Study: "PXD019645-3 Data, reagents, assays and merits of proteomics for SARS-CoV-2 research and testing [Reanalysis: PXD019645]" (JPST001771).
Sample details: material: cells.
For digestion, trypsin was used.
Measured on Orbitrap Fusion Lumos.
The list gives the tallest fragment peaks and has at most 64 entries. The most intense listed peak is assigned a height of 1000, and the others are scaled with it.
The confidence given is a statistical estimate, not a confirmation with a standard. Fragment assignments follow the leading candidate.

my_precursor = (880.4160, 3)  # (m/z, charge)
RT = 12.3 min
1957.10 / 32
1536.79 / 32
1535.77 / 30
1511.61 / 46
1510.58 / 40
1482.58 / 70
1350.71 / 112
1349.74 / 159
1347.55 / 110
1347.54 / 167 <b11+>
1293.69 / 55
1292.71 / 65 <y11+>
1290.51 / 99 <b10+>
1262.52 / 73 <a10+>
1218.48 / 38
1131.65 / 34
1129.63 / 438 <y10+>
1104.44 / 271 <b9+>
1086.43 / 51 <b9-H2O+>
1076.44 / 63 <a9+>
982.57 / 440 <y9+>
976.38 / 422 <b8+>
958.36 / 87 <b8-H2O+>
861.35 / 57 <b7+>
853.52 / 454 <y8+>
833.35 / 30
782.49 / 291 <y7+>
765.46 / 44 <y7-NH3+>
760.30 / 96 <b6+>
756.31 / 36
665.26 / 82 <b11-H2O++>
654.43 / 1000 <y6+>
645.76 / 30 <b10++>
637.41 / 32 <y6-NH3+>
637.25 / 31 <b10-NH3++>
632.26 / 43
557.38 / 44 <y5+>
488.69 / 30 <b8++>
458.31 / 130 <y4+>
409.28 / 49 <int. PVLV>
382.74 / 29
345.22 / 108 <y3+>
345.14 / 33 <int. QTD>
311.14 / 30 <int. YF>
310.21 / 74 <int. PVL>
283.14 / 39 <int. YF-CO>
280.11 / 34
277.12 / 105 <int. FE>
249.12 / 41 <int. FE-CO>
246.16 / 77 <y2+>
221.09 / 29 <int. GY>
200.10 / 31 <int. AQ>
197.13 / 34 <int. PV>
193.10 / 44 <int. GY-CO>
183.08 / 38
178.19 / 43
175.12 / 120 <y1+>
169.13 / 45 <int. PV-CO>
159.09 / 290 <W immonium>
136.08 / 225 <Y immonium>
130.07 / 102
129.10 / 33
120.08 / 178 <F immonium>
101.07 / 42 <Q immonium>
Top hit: EREC[Carbamidomethyl]GQTDQWGYFEAQPVLVAR
Confidence: 0.99
Formula: C115H171N33O37S; Theoretical neutral mass: 2638.2234 Da; Explained intensity: 84%; Bond coverage: 16 of 21